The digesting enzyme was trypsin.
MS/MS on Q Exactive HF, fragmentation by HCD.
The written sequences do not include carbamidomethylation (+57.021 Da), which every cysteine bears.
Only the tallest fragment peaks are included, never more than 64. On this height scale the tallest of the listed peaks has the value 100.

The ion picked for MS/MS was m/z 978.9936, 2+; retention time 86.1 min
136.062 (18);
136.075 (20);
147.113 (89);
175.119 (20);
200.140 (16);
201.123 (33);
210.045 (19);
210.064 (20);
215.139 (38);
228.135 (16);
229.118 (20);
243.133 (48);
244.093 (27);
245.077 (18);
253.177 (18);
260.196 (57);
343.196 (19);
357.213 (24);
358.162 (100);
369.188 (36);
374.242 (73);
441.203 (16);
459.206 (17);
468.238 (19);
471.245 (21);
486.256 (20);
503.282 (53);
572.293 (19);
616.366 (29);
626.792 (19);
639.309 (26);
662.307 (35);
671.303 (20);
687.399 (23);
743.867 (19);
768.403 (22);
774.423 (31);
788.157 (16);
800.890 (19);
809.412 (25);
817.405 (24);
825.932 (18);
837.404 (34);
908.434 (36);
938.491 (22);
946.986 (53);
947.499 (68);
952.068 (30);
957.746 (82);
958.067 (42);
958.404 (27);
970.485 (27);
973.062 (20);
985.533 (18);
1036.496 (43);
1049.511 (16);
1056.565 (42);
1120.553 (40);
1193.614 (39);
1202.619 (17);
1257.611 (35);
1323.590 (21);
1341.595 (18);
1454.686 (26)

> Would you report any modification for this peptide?
Yes. Modification(s): oxidation on M10.

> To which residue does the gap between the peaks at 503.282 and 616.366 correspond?
A residue mass of 113.084, that of leucine or isoleucine (L/I), matches the observed gap of 113.084.

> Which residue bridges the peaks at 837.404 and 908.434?
Gap of 71.030 observed, consistent with residue mass 71.037 for alanine (A).

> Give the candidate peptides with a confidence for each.
IEDLTQHAQM[Oxidation]SAIENLK
Confidence: 99%

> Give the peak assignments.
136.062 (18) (?);
136.075 (20) (?);
147.113 (89) (y1);
175.119 (20) (?);
200.140 (16) (internal NL-CO);
201.123 (33) (internal DL-CO);
210.045 (19) (?);
210.064 (20) (?);
215.139 (38) (a2);
228.135 (16) (internal NL);
229.118 (20) (internal DL);
243.133 (48) (b2);
244.093 (27) (internal EN);
245.077 (18) (internal ED);
253.177 (18) (?);
260.196 (57) (y2);
343.196 (19) (internal LTQ);
357.213 (24) (y3-NH3);
358.162 (100) (b3);
369.188 (36) (?);
374.242 (73) (y3);
441.203 (16) (?);
459.206 (17) (internal EDLT);
468.238 (19) (?);
471.245 (21) (b4);
486.256 (20) (y4-NH3);
503.282 (53) (y4);
572.293 (19) (b5);
616.366 (29) (y5);
626.792 (19) (b11-H2O 2+);
639.309 (26) (?);
662.307 (35) (b12-H2O 2+);
671.303 (20) (b12 2+);
687.399 (23) (y6);
743.867 (19) (y13 2+);
768.403 (22) (?);
774.423 (31) (y7);
788.157 (16) (?);
800.890 (19) (?);
809.412 (25) (a7);
817.405 (24) (?);
825.932 (18) (?);
837.404 (34) (b7);
908.434 (36) (b8);
938.491 (22) (?);
946.986 (53) (prec-CH4SO 2+);
947.499 (68) (?);
952.068 (30) (?);
957.746 (82) (?);
958.067 (42) (?);
958.404 (27) (?);
970.485 (27) (prec-NH3 2+);
973.062 (20) (?);
985.533 (18) (y9-CH4SO);
1036.496 (43) (b9);
1049.511 (16) (y9);
1056.565 (42) (y10-CH4SO);
1120.553 (40) (y10);
1193.614 (39) (y11-CH4SO);
1202.619 (17) (?);
1257.611 (35) (y11);
1323.590 (21) (b12-H2O);
1341.595 (18) (b12);
1454.686 (26) (b13)

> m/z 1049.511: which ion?
The peak at m/z 1049.511 belongs to y9, i.e. the last 9 residues (QMSAIENLK), charge 1+.

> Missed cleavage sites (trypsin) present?
No missed sites.

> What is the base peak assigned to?
Ion: b3. m/z: 358.162. Corresponds to the first 3 residues (IED), charge 1+.